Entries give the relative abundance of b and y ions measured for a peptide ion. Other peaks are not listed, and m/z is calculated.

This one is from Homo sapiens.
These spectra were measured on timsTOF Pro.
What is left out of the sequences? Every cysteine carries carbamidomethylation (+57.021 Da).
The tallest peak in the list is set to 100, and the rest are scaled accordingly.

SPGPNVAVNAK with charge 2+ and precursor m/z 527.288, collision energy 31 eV
    218.150 45% [y2]
    332.193 40% [y3]
    431.261 15% [y4]
    623.315 100% [b7]
    722.383 27% [b8]
    836.426 27% [b9]
    907.463 4% [b10]

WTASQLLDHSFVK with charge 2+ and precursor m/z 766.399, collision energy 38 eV
    246.181 50% [y2]
    288.134 69% [b2]
    359.171 75% [b3]
    393.250 48% [y3]
    446.203 36% [b4]
    480.282 75% [y4]
    574.262 75% [b5]
    617.341 83% [y5]
    687.346 56% [b6]
    732.367 100% [y6]
    800.430 16% [b7]
    845.452 33% [y7]
    915.457 17% [b8]
    958.536 89% [y8]
    1052.516 69% [b9]
    1086.594 70% [y9]
    1173.626 73% [y10]
    1244.663 34% [y11]
    1345.711 75% [y12]

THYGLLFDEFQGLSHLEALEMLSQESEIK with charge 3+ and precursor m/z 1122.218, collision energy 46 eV
    239.114 100% [b2]
    402.177 37% [b3]
    476.271 43% [y4]
    572.283 60% [b5]
    685.367 31% [b6]
    820.405 60% [y7]
    929.960 37% [b16^2+]
    933.489 57% [y8]
    994.481 78% [b17^2+]
    1007.512 34% [y18^2+]
    1145.075 15% [y20^2+]
    1209.597 54% [y21^2+]
    1216.583 15% [b21^2+]
    1340.644 51% [y23^2+]
    1397.186 32% [y24^2+]
    1453.728 52% [y25^2+]
    1482.239 38% [y26^2+]
    1563.771 17% [y27^2+]

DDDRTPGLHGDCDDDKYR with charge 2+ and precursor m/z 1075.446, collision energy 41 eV
    231.061 41% [b2]
    466.277 71% [y3]
    502.189 100% [b4]
    696.331 38% [y5]
    870.395 75% [b8]
    971.389 82% [y7]
    1143.437 62% [y9]

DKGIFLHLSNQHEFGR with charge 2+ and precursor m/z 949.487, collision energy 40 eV
    379.209 49% [y3]
    508.251 22% [y4]
    561.303 100% [b5]
    645.310 63% [y5]
    674.387 20% [b6]
    773.369 24% [y6]
    811.446 100% [b7]
    924.530 88% [b8]
    974.444 86% [y8]
    1224.587 41% [y10]
    1253.664 47% [b11]

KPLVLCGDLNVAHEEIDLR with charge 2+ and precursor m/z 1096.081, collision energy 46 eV
    288.203 49% [y2]
    339.239 38% [b3]
    403.230 11% [y3]
    438.307 21% [b4]
    516.314 56% [y4]
    551.392 40% [b5]
    645.357 66% [y5]
    711.422 100% [b6]
    774.399 75% [y6]
    883.471 37% [b8]
    911.458 26% [y7]
    982.495 33% [y8]
    1081.564 43% [y9]
    1195.607 21% [y10]
    1209.666 23% [b11]
    1640.770 20% [y14]

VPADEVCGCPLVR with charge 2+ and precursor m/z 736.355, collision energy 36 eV
    268.166 53% [b3]
    383.193 80% [b4]
    484.324 81% [y4]
    512.235 93% [b5]
    611.304 41% [b6]
    701.376 17% [y6]
    861.407 90% [y7]
    1204.545 100% [y10]
    1275.582 27% [y11]